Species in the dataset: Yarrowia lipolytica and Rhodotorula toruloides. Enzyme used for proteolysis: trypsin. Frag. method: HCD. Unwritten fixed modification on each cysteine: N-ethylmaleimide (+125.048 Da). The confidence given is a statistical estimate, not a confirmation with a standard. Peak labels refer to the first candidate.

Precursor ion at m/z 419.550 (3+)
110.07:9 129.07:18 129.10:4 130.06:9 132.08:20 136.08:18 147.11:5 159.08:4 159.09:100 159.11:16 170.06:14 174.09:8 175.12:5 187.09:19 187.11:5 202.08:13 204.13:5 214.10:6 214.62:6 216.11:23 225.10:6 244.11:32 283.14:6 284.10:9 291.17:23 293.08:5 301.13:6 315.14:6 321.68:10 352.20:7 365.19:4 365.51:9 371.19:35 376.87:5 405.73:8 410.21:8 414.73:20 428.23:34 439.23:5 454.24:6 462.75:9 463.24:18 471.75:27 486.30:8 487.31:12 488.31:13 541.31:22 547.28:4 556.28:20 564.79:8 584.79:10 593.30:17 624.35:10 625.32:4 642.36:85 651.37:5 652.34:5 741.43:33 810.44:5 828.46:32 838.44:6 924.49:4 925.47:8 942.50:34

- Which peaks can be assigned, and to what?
  - 147.11: y1
- 204.13: y2
- 291.17: y3
- 428.23: y4
- 214.62: y4^2+
- 541.31: y5
- 642.36: y6
- 321.68: y6^2+
- 741.43: y7
- 828.46: y8
- 414.73: y8^2+
- 942.50: y9
- 471.75: y9^2+
- 564.79: y10^2+
- 376.87: y10^3+
- 593.30: y11^2+
- 129.07: b2
- 315.14: b3
- 129.10: y1-H2O
- 187.11: y2-NH3
- 410.21: y4-H2O
- 624.35: y6-H2O
- 810.44: y8-H2O
- 405.73: y8-H2O^2+
- 924.49: y9-H2O
- 925.47: y9-NH3
- 462.75: y9-H2O^2+
- 463.24: y9-NH3^2+
- 556.28: y10-NH3^2+
- 584.79: y11-NH3^2+
- 174.09: int NS-CO
- 202.08: int NS
- 216.11: int GW-CO
- 225.10: int HS
- 244.11: int GW
- 301.13: int WN
- 352.20: int TLH
- 439.23: int TLHS
- 110.07: immonium H
- 159.09: immonium W

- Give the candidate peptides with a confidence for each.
  AGWNSVTLHSGK
Posterior probability: 99%